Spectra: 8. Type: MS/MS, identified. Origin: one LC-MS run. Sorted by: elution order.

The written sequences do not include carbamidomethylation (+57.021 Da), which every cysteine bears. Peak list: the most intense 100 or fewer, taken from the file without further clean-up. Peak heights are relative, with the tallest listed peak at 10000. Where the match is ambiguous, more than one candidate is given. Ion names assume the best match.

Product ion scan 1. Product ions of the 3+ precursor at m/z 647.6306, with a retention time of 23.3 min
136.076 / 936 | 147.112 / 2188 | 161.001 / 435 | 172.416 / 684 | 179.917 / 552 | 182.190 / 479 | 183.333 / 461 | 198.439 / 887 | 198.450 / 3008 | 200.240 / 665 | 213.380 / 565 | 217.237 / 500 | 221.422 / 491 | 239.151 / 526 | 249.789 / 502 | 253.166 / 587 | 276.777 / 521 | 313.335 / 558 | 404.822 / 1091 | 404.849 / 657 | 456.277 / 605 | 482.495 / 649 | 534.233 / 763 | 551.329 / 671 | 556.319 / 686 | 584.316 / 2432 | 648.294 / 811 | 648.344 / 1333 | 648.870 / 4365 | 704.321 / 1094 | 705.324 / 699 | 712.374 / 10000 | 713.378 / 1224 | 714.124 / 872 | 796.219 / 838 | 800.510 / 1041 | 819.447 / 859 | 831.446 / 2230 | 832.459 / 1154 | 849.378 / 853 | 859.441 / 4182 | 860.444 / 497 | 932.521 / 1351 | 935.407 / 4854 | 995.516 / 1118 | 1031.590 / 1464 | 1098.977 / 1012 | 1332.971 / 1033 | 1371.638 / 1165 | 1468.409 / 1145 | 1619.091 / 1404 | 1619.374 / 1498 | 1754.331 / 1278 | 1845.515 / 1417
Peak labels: 147.112 (y1), 704.321 (y6), 935.407 (y9), 584.316 (b5), 712.374 (b6), 859.441 (b7), 253.166 (b2-NH3), 556.319 (a5), 831.446 (a7), 705.324 (y6 isotope), 713.378 (b6 isotope), 860.444 (b7 isotope)
Possible peptides:
  LRANEQFM(ox)SGSGEQNEK - 0.90
Cleavages seen: 6 of 16
Species: Schistosoma mansoni
Order not shown by the fragments: L1-E5, S9-S11, G12-E16

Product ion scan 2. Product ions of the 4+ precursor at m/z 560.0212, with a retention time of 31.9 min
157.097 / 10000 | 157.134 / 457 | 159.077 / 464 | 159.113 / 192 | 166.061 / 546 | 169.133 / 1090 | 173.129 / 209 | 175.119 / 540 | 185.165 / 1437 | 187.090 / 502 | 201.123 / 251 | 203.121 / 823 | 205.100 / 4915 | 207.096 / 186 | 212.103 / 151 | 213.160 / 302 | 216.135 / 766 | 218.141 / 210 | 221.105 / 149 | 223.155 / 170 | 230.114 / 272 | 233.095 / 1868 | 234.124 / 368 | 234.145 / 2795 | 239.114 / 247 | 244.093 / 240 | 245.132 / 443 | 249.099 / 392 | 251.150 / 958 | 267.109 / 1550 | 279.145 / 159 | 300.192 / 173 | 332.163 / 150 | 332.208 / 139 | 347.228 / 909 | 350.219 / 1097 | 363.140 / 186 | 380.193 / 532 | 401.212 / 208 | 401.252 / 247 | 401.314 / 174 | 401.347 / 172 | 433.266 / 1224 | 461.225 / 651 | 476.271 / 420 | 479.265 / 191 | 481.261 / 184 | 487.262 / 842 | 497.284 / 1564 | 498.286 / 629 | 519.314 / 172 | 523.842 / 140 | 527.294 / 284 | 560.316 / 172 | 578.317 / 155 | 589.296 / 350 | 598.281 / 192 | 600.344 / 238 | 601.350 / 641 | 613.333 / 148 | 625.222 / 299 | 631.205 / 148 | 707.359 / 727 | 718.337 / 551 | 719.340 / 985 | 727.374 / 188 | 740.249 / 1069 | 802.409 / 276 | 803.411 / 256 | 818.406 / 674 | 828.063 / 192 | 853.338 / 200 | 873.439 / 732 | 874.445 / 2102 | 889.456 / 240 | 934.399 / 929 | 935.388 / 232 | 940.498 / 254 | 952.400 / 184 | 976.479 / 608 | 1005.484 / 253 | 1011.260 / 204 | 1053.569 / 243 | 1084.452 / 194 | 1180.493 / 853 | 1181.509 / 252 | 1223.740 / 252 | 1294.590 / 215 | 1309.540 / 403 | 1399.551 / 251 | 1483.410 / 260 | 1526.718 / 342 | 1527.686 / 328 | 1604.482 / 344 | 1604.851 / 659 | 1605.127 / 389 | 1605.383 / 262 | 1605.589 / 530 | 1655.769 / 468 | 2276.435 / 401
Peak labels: 234.145 (y2), 347.228 (y3), 476.271 (y4), 613.333 (y5), 727.374 (y7), 940.498 (y9), 1053.569 (y10), 527.294 (y10^2), 1526.718 (y14), 1655.769 (y15), 598.281 (y16^3), 233.095 (b2), 332.163 (b3), 216.135 (y2-H2O), 205.100 (a2), 350.219 (internal VIH), 380.193 (internal IHE), 479.265 (internal VIHE), 481.261 (internal MVIH)
Possible peptides:
  TMVIHENEDDLGRGGHELSK - 0.99
Cleavages seen: 12 of 19
Order not shown by the fragments: T1-M2, N7-D10, G12-R13, S19-K20

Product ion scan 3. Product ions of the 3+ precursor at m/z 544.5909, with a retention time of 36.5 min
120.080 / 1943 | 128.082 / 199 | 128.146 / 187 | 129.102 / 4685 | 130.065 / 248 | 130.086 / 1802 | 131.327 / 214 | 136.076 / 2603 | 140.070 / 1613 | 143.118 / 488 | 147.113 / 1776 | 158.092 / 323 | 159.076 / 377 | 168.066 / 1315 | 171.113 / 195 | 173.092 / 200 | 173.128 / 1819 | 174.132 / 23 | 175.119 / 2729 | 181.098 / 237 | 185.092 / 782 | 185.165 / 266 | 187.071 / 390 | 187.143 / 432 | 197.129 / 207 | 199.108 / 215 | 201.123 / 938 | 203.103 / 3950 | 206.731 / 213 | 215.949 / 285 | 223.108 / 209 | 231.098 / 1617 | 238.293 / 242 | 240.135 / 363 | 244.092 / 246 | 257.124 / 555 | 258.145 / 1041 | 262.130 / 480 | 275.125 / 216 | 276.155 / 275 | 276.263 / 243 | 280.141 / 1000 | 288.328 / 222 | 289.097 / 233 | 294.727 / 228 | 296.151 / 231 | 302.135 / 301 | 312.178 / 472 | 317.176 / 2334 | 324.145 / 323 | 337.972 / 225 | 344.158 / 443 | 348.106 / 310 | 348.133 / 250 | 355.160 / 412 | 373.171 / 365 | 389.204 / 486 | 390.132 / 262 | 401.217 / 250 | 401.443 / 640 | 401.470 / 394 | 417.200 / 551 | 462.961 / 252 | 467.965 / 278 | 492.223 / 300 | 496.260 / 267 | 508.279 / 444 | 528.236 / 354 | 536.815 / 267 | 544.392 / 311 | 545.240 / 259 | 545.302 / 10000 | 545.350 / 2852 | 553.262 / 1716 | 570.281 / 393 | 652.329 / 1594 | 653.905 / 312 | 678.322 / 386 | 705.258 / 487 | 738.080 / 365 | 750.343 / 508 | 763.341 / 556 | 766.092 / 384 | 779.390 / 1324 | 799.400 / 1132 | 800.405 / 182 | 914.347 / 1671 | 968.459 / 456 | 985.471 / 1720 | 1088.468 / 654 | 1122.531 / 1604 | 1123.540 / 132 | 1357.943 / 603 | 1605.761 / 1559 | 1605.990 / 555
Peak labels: 147.113 (y1), 276.155 (y2), 553.262 (y4), 652.329 (y5), 799.400 (y6), 985.471 (y7), 1122.531 (y8), 231.098 (b2), 302.135 (b3), 373.171 (b4), 324.145 (b6^2), 129.102 (y1-H2O), 130.086 (y1-NH3), 258.145 (y2-H2O), 968.459 (y7-NH3), 355.160 (b4-H2O), 492.223 (b5-H2O), 203.103 (a2), 280.141 (internal AAH), 417.200 (internal AAHH), 570.281 (internal HWFV), 120.080 (imm F), 136.076 (imm Y), 800.405 (y6 isotope), 1123.540 (y8 isotope)
Possible peptides:
  TEAAHHWFVYNEK - 0.99
Cleavages seen: 10 of 12
Species: Schistosoma mansoni
Order not shown by the fragments: T1-E2, Y10-N11

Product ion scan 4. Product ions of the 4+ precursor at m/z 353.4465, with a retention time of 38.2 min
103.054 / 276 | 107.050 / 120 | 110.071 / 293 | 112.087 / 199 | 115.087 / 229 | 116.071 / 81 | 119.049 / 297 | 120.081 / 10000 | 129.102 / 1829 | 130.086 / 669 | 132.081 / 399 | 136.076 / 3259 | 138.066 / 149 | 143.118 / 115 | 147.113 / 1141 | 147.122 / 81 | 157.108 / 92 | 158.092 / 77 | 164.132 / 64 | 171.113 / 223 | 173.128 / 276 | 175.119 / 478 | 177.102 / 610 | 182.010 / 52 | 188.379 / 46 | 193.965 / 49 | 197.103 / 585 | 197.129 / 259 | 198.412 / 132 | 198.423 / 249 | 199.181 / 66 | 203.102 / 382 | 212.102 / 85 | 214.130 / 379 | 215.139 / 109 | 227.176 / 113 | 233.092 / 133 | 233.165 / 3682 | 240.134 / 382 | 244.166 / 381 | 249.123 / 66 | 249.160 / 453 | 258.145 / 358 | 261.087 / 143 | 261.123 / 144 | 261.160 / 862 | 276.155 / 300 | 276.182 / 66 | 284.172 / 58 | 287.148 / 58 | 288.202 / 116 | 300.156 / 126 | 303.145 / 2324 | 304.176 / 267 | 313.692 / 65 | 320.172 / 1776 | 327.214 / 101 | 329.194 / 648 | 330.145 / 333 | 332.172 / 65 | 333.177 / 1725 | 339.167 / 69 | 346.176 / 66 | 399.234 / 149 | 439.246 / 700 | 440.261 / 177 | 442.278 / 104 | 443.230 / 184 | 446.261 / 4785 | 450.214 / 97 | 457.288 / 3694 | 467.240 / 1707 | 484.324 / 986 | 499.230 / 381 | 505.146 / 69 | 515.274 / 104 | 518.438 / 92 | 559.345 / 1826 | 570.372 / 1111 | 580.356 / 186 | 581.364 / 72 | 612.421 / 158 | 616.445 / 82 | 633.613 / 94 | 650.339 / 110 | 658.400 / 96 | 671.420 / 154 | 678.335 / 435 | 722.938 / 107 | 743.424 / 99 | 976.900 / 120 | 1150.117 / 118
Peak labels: 147.113 (y1), 244.166 (y2), 457.288 (y4), 570.372 (y5), 320.172 (b2), 467.240 (b3), 678.335 (b5), 129.102 (y1-H2O), 130.086 (y1-NH3), 440.261 (y4-NH3), 303.145 (b2-NH3), 450.214 (b3-NH3), 439.246 (a3), 650.339 (a5), 143.118 (internal IG-CO), 171.113 (internal IG), 212.102 (internal PN), 214.130 (internal GR), 276.182 (internal RF-CO), 304.176 (internal RF), 327.214 (internal IGR), 515.274 (internal RFPN), 112.087 (imm R-NH3), 120.081 (imm F), 136.076 (imm Y)
Possible peptides:
  YRFPNYIGRPK - 0.99
Cleavages seen: 7 of 10
Species: Schistosoma mansoni
Order not shown by the fragments: Y1-R2, P4-N5, G8-R9

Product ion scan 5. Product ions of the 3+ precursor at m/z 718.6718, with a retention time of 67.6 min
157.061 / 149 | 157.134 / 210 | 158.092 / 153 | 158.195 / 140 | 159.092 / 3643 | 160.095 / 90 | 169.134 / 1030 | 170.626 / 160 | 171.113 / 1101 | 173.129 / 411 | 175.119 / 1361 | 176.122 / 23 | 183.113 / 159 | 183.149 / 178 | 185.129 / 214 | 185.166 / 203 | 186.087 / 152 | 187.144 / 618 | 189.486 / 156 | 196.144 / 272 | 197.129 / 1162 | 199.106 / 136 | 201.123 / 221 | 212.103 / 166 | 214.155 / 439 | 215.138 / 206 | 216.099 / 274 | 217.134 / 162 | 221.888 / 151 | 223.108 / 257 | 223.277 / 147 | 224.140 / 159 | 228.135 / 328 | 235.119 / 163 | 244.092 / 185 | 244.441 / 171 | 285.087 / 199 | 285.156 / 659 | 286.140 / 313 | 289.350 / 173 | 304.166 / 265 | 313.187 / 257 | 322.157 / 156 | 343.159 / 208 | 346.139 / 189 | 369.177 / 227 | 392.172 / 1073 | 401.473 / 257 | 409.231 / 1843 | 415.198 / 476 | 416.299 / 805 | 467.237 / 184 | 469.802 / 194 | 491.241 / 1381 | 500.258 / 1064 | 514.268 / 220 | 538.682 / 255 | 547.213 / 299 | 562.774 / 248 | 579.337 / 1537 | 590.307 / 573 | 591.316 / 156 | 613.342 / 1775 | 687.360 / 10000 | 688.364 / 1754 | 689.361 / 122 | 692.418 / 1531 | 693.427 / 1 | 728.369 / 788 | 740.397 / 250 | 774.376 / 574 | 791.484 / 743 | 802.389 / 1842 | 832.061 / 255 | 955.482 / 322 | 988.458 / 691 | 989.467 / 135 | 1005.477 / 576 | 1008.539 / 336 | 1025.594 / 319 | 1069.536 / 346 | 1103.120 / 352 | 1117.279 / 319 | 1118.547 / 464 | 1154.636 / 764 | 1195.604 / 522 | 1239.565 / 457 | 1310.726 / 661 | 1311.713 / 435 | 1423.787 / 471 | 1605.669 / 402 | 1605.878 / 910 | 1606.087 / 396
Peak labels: 175.119 (y1), 392.172 (y3), 491.241 (y4), 590.307 (y5), 687.360 (y6), 802.389 (y7), 988.458 (y8), 186.087 (b2), 285.156 (b3), 774.376 (b8), 415.198 (b4-NH3), 514.268 (b5-NH3), 158.092 (a2), 169.134 (internal PV-CO), 197.129 (internal PV), 228.135 (internal VAG), 244.092 (internal AGD), 304.166 (internal GVF), 343.159 (internal VAGD), 159.092 (imm W), 160.095 (imm W isotope), 176.122 (y1 isotope), 591.316 (y5 isotope), 688.364 (y6 isotope), 689.361 (y6 2nd isotope), 989.467 (y8 isotope)
Possible peptides:
  QGVFVAGDAASYWDPVVGCR - 0.99
Cleavages seen: 10 of 19
Species: Schistosoma mansoni
Order not shown by the fragments: Q1-G2, F4-D8, A9-Y12, G18-C19
Looks chimeric with: AVIDSSSALGVESFVIGIPHR (3+, m/z 718.72): 171.113 (b2), 409.231 (y3), 579.337 (y5), 692.418 (y6), 791.484 (y7), 1025.594 (y9), 1154.636 (y10), 1310.726 (y12)

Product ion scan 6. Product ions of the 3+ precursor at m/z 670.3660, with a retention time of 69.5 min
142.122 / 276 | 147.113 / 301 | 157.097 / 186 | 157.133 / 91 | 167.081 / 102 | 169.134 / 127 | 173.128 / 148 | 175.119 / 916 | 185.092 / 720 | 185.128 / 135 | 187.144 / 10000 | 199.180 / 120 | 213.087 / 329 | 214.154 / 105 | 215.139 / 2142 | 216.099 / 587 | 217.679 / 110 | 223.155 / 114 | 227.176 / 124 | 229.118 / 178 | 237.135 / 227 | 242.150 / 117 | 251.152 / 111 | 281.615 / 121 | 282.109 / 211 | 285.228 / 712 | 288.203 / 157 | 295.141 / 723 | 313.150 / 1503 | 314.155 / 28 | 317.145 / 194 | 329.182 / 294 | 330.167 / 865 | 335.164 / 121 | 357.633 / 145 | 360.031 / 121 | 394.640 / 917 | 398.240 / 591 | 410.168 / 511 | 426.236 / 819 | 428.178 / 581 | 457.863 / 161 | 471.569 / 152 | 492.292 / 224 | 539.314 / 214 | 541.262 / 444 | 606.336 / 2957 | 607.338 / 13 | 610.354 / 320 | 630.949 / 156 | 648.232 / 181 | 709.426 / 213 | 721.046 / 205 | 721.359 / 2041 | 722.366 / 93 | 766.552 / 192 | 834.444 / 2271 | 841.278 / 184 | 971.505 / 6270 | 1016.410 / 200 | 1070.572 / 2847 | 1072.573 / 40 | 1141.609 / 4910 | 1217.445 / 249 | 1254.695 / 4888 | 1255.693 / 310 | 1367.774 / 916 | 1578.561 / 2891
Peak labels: 175.119 (y1), 288.203 (y2), 492.292 (y4), 606.336 (y5), 721.359 (y6), 834.444 (y7), 971.505 (y8), 1070.572 (y9), 1141.609 (y10), 1254.695 (y11), 1367.774 (y12), 215.139 (b2), 330.167 (b3), 187.144 (a2), 157.097 (internal PS-CO), 157.133 (internal IA-CO), 167.081 (internal PS-H2O), 185.092 (internal PS), 185.128 (internal IA), 199.180 (internal II-CO), 213.087 (internal DP), 214.154 (internal QI-CO), 216.099 (internal SQ), 223.155 (internal HI-CO), 227.176 (internal II), 229.118 (internal LD), 237.135 (internal VH), 242.150 (internal QI), 251.152 (internal HI), 295.141 (internal PSQ-H2O), 313.150 (internal PSQ), 329.182 (internal SQI), 426.236 (internal PSQI), 428.178 (internal DPSQ), 610.354 (internal PSQIIA), 314.155 (internal PSQ isotope), 607.338 (y5 isotope), 722.366 (y6 isotope), 1255.693 (y11 isotope)
Possible peptides:
  TLDPSQIIAVHIDNGFLR - 0.99
Cleavages seen: 13 of 17
Species: Schistosoma mansoni
Order not shown by the fragments: T1-L2, P4-Q6, G15-F16

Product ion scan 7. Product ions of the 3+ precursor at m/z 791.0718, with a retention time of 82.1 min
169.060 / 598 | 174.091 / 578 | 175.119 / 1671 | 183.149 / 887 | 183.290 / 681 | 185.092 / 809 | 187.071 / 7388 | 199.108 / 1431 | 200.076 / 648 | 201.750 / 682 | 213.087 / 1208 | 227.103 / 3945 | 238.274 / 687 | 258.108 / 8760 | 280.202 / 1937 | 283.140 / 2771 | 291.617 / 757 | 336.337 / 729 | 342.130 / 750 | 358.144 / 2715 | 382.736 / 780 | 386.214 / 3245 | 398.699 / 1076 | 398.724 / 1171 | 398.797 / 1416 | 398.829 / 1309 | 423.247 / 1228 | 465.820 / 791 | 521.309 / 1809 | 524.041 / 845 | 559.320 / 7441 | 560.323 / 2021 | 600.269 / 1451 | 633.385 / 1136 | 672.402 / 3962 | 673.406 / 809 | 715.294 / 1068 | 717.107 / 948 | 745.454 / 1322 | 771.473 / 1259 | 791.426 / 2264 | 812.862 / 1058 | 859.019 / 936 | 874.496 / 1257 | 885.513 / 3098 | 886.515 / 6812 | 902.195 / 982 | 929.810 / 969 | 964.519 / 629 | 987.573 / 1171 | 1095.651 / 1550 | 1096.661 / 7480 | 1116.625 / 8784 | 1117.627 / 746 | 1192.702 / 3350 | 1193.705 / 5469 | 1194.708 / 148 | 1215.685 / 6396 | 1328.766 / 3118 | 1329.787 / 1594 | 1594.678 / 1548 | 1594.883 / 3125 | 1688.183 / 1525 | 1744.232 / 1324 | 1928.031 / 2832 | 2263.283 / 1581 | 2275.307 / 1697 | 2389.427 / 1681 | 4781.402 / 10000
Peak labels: 745.454 (y6), 874.496 (y7), 987.573 (y8), 1116.625 (y9), 1215.685 (y10), 1328.766 (y11), 1928.031 (y16), 964.519 (y16^2), 187.071 (b2), 258.108 (b3), 169.060 (b2-H2O), 342.130 (internal DPE), 358.144 (internal PEM), 600.269 (internal PEMLE), 1117.627 (y9 isotope)
Possible peptides:
  ADAADPEMLELVELEIRDTLK - 0.90
Cleavages seen: 9 of 20
Species: Schistosoma mansoni
Order not shown by the fragments: A1-D2, A4-D5, P6-E10, I16-K21

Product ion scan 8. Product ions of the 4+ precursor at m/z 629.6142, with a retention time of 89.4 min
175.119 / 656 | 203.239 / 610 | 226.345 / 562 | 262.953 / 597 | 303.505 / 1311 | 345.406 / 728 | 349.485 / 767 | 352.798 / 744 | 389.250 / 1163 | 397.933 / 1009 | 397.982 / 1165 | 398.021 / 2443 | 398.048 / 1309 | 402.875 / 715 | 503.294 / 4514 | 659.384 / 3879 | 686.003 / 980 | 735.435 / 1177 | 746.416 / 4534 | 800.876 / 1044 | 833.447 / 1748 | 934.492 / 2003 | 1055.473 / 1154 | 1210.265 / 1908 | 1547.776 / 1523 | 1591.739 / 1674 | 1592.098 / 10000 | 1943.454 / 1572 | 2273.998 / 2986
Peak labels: 175.119 (y1), 389.250 (y3), 503.294 (y4), 659.384 (y6), 746.416 (y7), 833.447 (y8), 934.492 (y9)
Possible peptides:
  SPSVIRDIFRALIITSSGVNTIR - 0.90
Cleavages seen: 7 of 22
Order not shown by the fragments: S1-I14, G18-V19, T21-I22

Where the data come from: The specimen is from Schistosoma mansoni. The sample: material: esophageal fragment; time: adult, 45 days after mouse infection. Protease for the digest: trypsin.